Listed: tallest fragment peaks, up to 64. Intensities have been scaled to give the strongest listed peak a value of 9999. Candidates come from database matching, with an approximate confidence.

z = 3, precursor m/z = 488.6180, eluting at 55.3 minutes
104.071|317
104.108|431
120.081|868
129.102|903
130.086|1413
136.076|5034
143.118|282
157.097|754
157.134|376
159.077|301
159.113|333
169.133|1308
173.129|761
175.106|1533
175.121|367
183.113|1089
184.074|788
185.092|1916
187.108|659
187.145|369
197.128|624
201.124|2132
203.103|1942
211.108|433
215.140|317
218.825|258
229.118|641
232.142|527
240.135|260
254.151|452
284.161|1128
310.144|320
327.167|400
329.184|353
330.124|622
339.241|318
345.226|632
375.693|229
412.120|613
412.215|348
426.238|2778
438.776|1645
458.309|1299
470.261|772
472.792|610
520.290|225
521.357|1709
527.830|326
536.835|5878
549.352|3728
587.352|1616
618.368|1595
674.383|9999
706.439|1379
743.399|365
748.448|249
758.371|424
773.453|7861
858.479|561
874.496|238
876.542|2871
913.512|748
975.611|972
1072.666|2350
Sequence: EVYPVGIFQKRK
Estimated confidence: 90%
Mods: none
Molecular formula: C69H110N18O17
Precursor error: +1.7 ppm
Intensity explained: 35%
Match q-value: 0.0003
Species: Homo sapiens
Measured neutral mass: 1462.832 Da
Residues the ladder does not order: E1-V2, G6-I7, F8-K12
Explained peaks:
120.081: immonium F
129.102: y(1)-H2O
130.086: y(1)-NH3
136.076: immonium Y
201.124: a(2)
211.108: b(2)-H2O
229.118: b(2)
254.151: internal-PVG
438.776: y(7)^2
536.835: y(9)^2
618.368: y(10)^2
706.439: y(5)
876.542: y(7)
975.611: y(8)
1072.666: y(9)

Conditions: Sample species: Homo sapiens. Prep note: protease digestion skipped. Measured on orbitrap.